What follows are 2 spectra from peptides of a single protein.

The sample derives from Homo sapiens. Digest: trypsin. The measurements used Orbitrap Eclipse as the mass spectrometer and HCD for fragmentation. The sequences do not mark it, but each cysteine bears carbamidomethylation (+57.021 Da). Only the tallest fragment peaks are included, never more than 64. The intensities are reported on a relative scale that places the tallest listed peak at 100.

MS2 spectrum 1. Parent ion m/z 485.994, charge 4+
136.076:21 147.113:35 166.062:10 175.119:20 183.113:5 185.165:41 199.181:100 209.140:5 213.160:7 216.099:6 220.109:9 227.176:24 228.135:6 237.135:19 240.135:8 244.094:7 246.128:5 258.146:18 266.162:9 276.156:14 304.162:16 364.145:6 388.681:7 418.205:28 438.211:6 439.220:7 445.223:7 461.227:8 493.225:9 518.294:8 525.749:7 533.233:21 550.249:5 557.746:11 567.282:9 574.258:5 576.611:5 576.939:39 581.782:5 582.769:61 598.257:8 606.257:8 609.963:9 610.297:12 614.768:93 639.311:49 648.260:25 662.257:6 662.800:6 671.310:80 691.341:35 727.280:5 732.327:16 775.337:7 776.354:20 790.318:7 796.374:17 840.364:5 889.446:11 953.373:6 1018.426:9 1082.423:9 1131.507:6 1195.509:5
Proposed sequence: IVHKGDECILKDN(deam)NER - 0.95
Fragment matches:
136.076 21 none
147.113 35 none
166.062 10 none
175.119 20 y1
183.113 5 none
185.165 41 a2
199.181 100 none
209.140 5 none
213.160 7 b2
216.099 6 none
220.109 9 none
227.176 24 none
228.135 6 none
237.135 19 none
240.135 8 none
244.094 7 none
246.128 5 none
258.146 18 none
266.162 9 none
276.156 14 none
304.162 16 y2
364.145 6 none
388.681 7 y6++
418.205 28 y3
438.211 6 int. HKGD
439.220 7 none
445.223 7 y7++
461.227 8 none
493.225 9 none
518.294 8 none
525.749 7 none
533.233 21 y4
550.249 5 none
557.746 11 none
567.282 9 none
574.258 5 none
576.611 5 none
576.939 39 y14+++
581.782 5 y9++
582.769 61 none
598.257 8 none
606.257 8 none
609.963 9 y15+++
610.297 12 y15+++ isotope
614.768 93 none
639.311 49 none
648.260 25 y5
662.257 6 none
662.800 6 none
671.310 80 none
691.341 35 none
727.280 5 none
732.327 16 y12++
775.337 7 none
776.354 20 y6
790.318 7 none
796.374 17 y13++
840.364 5 none
889.446 11 y7
953.373 6 none
1018.426 9 none
1082.423 9 none
1131.507 6 none
1195.509 5 none

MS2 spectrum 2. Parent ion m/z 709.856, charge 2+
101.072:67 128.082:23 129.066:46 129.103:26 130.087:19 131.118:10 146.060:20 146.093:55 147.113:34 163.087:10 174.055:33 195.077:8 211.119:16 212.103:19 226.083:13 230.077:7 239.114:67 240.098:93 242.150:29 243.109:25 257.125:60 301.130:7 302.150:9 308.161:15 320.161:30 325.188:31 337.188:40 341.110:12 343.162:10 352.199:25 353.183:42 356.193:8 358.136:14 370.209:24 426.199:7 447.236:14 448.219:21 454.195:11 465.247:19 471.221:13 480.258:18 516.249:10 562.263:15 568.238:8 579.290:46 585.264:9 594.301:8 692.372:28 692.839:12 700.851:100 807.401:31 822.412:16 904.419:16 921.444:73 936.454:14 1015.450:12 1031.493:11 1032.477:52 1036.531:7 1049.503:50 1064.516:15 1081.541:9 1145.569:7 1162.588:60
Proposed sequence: QQIQNDLNQW(kyn)K - 0.90
Fragment matches:
101.072 67 a1
128.082 23 none
129.066 46 none
129.103 26 y1-H2O
130.087 19 y1-NH3
131.118 10 none
146.060 20 none
146.093 55 none
147.113 34 y1
163.087 10 none
174.055 33 none
195.077 8 none
211.119 16 none
212.103 19 none
226.083 13 none
230.077 7 int. ND
239.114 67 b2-H2O
240.098 93 b2-NH3
242.150 29 int. QI
243.109 25 int. QN
257.125 60 b2
301.130 7 none
302.150 9 none
308.161 15 none
320.161 30 y2-NH3
325.188 31 none
337.188 40 y2
341.110 12 none
343.162 10 int. NDL
352.199 25 b3-H2O
353.183 42 b3-NH3
356.193 8 int. IQN
358.136 14 int. QND
370.209 24 b3
426.199 7 none
447.236 14 y3-H2O
448.219 21 y3-NH3
454.195 11 none
465.247 19 y3
471.221 13 int. IQND
480.258 18 b4-H2O
516.249 10 y8-H2O++
562.263 15 y4-NH3
568.238 8 none
579.290 46 y4
585.264 9 none
594.301 8 b5-H2O
692.372 28 y5
692.839 12 none
700.851 100 p-H2O++
807.401 31 y6
822.412 16 b7-H2O
904.419 16 y7-NH3
921.444 73 y7
936.454 14 b8-H2O
1015.450 12 none
1031.493 11 y8-H2O
1032.477 52 y8-NH3
1036.531 7 none
1049.503 50 y8
1064.516 15 b9-H2O
1081.541 9 none
1145.569 7 y9-NH3
1162.588 60 y9

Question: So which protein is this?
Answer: Desmoplakin (DSP, P15924).